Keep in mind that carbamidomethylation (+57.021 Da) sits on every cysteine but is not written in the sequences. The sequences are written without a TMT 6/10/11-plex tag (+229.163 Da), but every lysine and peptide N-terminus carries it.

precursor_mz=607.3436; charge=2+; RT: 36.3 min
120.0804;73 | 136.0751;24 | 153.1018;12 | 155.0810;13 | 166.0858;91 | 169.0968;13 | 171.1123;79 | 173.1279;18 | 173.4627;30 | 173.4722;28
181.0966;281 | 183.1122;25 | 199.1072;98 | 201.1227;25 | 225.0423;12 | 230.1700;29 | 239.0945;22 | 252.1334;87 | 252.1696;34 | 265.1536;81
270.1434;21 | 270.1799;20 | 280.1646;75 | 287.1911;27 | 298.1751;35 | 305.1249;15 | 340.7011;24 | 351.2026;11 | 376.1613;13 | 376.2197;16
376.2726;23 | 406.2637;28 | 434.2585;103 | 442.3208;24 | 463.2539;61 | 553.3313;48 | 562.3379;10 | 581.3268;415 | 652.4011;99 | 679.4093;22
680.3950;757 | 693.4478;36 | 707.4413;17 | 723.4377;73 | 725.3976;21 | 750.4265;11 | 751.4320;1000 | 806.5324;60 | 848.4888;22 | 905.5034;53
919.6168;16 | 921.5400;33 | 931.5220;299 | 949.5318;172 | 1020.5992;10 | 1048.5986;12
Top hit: GFFVAPTVF
Confidence: near certain
Mods: only the fixed ones; Formula: C59[13C]4H89N10[15N]O13; Calculated mass: 1212.6746 Da; Precursor error: -1.6 ppm; Matched intensity: 88%; Bonds covered: 8 of 8; Protein: aldehyde dehydrogenase (NAD(+)) (CTHT_0024230, G0S5B6); Location: 378-386; Neutral mass: 1212.673 Da; Specificity: one end was not made by the enzyme; Stretches of unproven order: none
Assigned peaks:
166.0858 y1
265.1536 y2
463.2539 y4
287.1911 b1
434.2585 b2
581.3268 b3
680.3950 b4
751.4320 b5
848.4888 b6
949.5318 b7
1048.5986 b8
931.5220 b7-H2O
406.2637 a2
553.3313 a3
652.4011 a4
723.4377 a5
921.5400 a7
1020.5992 a8
169.0968 internal AP
171.1123 internal VA
173.1279 internal TV-CO
181.0966 internal PT-H2O
183.1122 internal TV-H2O
199.1072 internal PT
201.1227 internal TV
252.1334 internal APT-H2O
270.1434 internal APT
280.1646 internal PTV-H2O
298.1751 internal PTV
120.0804 immonium F
230.1700 tag ion

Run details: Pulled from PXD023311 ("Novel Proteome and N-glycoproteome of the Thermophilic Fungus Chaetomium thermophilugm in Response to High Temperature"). The sample was sourced from Thermochaetoides thermophila. Sample conditions: strain: CGMCC 3.17990; material: mycelium; medium: CCM medium; time: 3 days growth; temperature: 30, 50 and 55 °C mixed in one TMT set; fraction: 8. The protein sample was treated with trypsin for digestion. Spectra were recorded on Q Exactive Plus using HCD fragmentation.